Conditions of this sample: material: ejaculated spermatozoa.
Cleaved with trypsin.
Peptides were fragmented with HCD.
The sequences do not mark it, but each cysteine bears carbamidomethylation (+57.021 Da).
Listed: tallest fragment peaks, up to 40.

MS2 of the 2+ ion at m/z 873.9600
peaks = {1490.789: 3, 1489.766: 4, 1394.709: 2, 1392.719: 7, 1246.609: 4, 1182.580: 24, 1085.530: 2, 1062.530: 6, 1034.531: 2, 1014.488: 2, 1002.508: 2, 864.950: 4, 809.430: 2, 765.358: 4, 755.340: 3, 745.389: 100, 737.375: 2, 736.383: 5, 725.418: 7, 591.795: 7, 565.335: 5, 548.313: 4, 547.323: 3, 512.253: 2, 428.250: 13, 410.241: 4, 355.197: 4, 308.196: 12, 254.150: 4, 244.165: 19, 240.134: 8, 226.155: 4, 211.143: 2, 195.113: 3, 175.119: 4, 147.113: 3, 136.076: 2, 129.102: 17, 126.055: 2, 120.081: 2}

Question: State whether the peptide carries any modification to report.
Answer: No reportable modification.

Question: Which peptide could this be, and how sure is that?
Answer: EKPPLPACEPSLPSPK - 0.99

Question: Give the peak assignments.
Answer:
y14^2+: 745.389
y11: 1182.580
y2: 244.165
y1-18: 129.102
y4: 428.250
int PPL: 308.196
b2-18: 240.134
y7: 725.418
y11^2+: 591.795
y13: 1392.719
b5: 565.335
y14-18^2+: 736.383
y2-18: 226.155
b3: 355.197
y4-18: 410.241
b5-17: 548.313
y14: 1489.766
parent-18^2+: 864.950
int PP: 195.113
b5-18: 547.323
y1: 147.113
y10: 1085.530
y15^2+: 809.430
y9: 1014.488
int PL: 211.143

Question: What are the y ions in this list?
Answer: y1, y2, y4, y7, y9, y10, y11, y13, y14 and y15.

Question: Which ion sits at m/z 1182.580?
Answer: Peak m/z 1182.580 -> y11: the last 11 residues (PACEPSLPSPK), charge 1+.